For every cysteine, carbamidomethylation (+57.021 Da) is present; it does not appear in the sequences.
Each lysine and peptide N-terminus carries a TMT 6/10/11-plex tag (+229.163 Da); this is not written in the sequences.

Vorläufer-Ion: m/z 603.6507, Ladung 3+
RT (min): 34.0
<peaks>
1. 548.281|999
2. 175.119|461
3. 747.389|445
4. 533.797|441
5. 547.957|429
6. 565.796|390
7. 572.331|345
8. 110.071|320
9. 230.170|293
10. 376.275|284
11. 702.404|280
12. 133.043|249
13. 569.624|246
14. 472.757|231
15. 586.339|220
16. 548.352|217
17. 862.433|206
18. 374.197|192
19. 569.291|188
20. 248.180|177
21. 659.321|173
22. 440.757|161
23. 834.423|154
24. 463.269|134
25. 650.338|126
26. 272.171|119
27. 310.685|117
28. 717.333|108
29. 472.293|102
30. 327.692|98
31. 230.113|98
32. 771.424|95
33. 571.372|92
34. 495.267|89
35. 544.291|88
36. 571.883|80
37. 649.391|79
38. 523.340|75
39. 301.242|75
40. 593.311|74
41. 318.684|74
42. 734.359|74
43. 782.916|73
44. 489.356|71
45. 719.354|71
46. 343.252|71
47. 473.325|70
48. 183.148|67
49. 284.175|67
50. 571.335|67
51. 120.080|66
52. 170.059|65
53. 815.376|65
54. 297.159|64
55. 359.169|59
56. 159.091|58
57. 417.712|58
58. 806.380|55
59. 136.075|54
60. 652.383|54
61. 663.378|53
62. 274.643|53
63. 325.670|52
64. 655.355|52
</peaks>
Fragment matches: imm. H at 110.071 | imm. C(cam) at 133.043 | y1 at 175.119 | tag ion at 230.170 | y2 at 272.171 | y5++ at 297.159 | y6++ at 325.670 | b1 at 343.252 | y7++ at 374.197 | y8++ at 417.712 | b2 at 472.293 | y5 at 593.311 | y6 at 650.338 | b4 at 702.404 | y7 at 747.389 | y8 at 834.423 | b5 at 862.433
What it could be:
1. LEMVCISPGPSHPR, 0.99
Molecular formula: C75[13C]4H130N21[15N]O22S2
Mass error: +1.5 ppm
Intensity explained: 32%
Backbone bonds with an ion: 10 of 13
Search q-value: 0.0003
Protein match: Aminodeoxychorismate/anthranilate synthase component II (DQK91_05020, A0A6P1ZJX3)
Measured neutral mass: 1807.930 Da
Residues the ladder does not order: M3-V4, P10-H12

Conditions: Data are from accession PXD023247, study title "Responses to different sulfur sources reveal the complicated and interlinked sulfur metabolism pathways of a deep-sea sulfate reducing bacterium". Organism of origin: Oceanidesulfovibrio marinus. Sample details: run type: fraction series; strain: CS1; material: cells. The proteins had been digested by trypsin. Instrument: Q Exactive Plus (fragmentation by HCD).